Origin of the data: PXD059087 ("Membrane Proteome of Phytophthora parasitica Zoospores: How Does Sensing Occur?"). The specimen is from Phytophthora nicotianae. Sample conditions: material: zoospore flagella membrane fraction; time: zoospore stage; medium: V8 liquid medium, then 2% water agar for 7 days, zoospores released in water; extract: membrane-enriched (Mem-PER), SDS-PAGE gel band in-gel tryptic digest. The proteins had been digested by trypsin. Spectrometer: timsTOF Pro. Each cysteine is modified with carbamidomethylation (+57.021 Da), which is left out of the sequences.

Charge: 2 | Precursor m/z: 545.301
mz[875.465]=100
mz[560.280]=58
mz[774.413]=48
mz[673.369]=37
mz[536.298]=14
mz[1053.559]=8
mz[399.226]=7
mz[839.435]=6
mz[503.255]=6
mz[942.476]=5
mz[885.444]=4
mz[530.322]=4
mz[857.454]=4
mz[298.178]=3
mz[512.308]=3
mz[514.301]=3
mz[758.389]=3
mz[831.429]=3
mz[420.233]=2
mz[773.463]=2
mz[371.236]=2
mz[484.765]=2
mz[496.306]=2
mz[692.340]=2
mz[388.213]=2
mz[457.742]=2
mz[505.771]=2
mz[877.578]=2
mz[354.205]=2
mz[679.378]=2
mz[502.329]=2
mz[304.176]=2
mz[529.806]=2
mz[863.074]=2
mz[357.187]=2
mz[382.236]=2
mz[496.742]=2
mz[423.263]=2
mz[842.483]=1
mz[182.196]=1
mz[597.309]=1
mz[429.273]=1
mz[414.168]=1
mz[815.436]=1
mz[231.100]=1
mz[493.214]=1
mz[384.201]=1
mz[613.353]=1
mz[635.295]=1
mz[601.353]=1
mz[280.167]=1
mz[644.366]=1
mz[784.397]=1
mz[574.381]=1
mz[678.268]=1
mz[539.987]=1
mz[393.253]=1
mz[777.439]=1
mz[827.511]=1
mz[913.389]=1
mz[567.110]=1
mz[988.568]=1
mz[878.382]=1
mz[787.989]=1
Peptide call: TLTTLGEQAR
ID confidence: 99%
Modified residues: none
Calculated monoisotopic mass: 1088.5826 Da
Explained intensity: 75%
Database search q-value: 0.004
Stretches of unproven order: T1-L2, E7-R10
Fragment assignments: 503.26 = y4+ | 560.28 = y5+ | 673.37 = y6+ | 774.41 = y7+ | 875.47 = y8+ | 530.32 = b5+ | 357.19 = y3-NH3+ | 857.45 = y8-H2O+ | 298.18 = b3-H2O+ | 399.23 = b4-H2O+ | 512.31 = b5-H2O+ | 502.33 = a5+ | 536.30 = parent-H2O++ | 429.27 = internal LTTL